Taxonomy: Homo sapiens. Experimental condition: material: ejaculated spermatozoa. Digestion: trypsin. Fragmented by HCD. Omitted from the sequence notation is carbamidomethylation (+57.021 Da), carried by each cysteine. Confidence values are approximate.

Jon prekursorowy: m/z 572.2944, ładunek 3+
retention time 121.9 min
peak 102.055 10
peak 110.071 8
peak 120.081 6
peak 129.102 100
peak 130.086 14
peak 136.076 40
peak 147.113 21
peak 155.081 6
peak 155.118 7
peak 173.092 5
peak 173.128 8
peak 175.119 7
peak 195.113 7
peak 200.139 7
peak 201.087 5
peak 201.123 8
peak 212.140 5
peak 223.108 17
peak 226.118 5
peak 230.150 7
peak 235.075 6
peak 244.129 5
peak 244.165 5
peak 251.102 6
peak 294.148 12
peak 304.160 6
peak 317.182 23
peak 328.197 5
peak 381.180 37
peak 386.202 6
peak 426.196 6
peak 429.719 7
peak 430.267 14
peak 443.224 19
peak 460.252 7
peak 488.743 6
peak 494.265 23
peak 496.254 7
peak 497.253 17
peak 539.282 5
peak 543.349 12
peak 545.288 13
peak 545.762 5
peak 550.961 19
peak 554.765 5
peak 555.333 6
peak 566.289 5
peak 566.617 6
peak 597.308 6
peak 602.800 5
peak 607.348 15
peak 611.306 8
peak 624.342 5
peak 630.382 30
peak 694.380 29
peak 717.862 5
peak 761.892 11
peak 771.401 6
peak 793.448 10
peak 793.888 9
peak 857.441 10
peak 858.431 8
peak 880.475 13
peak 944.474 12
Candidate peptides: {"KAQDKAESYSLISM[Oxidation]K": "99%"}
Molecular formula: C73H123N19O26S | Monoisotopic mass: 1713.8607 Da | Precursor mass error: +0.4 ppm | Precursor neutral mass: 1713.861 Da
Peak labels: 102.06 is imm E, 129.10 is y1-H2O, 130.09 is y1-NH3, 136.08 is imm Y, 147.11 is y1, 173.09 is internal AE-CO, 173.13 is internal SL-CO, 200.14 is b2, 201.09 is internal AE, 201.12 is internal SL, 223.11 is internal SY-CO, 230.15 is y2-CH4SO, 235.08 is internal SM[Oxidation], 244.13 is internal DK, 251.10 is internal SY, 294.15 is y2, 317.18 is y3-CH4SO, 328.20 is b3, 381.18 is y3, 386.20 is b7(2+), 426.20 is b4-NH3, 429.72 is b8(2+), 430.27 is y4-CH4SO, 443.22 is b4, 494.27 is y4, 543.35 is y5-CH4SO, 545.76 is b10-H2O(2+), 550.96 is prec-CH4SO(3+), 554.77 is b10(2+), 566.29 is prec-H2O(3+), 566.62 is prec-NH3(3+), 602.80 is b11-NH3(2+), 607.35 is y5, 611.31 is b11(2+), 624.34 is b6-H2O, 630.38 is y6-CH4SO, 694.38 is y6, 761.89 is y14-CH4SO(2+), 771.40 is b7, 793.45 is y7-CH4SO, 793.89 is y14(2+), 857.44 is y7, 858.43 is b8, 880.48 is y8-CH4SO, 944.47 is y8